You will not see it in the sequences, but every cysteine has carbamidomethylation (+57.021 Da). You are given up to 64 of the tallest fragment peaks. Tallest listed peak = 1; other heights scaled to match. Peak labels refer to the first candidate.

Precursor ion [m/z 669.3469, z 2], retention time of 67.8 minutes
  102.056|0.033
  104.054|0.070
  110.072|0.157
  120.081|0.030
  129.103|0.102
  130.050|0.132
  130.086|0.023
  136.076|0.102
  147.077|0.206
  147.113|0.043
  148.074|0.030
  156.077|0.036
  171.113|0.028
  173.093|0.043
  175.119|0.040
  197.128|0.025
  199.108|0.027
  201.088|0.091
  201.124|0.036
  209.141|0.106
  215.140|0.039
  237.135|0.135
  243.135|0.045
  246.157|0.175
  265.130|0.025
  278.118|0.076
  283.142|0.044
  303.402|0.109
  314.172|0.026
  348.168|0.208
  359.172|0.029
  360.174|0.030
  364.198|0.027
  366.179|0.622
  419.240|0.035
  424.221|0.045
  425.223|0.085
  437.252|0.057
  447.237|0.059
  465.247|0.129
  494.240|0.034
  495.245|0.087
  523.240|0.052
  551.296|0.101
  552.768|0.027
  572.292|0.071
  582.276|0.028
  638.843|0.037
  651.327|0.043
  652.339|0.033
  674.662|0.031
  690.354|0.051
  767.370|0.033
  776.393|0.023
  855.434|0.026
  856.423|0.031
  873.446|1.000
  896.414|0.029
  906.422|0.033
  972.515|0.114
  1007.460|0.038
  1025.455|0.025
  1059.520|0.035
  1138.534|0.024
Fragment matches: 175.119 (y1); 246.157 (y2); 776.393 (y7); 873.446 (y8); 972.515 (y9); 366.179 (b3); 465.247 (b4); 855.434 (y8-H2O); 856.423 (y8-NH3); 348.168 (b3-H2O); 447.237 (b4-H2O); 102.056 (a1); 201.124 (a2); 437.252 (a4); 197.128 (int. VP); 209.141 (int. VH-CO); 215.140 (int. TI); 237.135 (int. VH); 110.072 (immonium H)
Assignment: EVHVPSTINDAR (90%)
Modifications: none | Formula: C56H92N18O20 | Matched intensity: 56% | Backbone bonds with an ion: 5 of 11 | Species: Drosophila melanogaster | Peptide ends: one end was not made by the enzyme

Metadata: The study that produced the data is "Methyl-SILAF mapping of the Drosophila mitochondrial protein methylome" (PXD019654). The analysed material came from Drosophila melanogaster. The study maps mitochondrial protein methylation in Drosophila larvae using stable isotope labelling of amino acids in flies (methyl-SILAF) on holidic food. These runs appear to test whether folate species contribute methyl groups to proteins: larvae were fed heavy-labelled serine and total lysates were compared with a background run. Cleaved with trypsin. Dissociation method: HCD.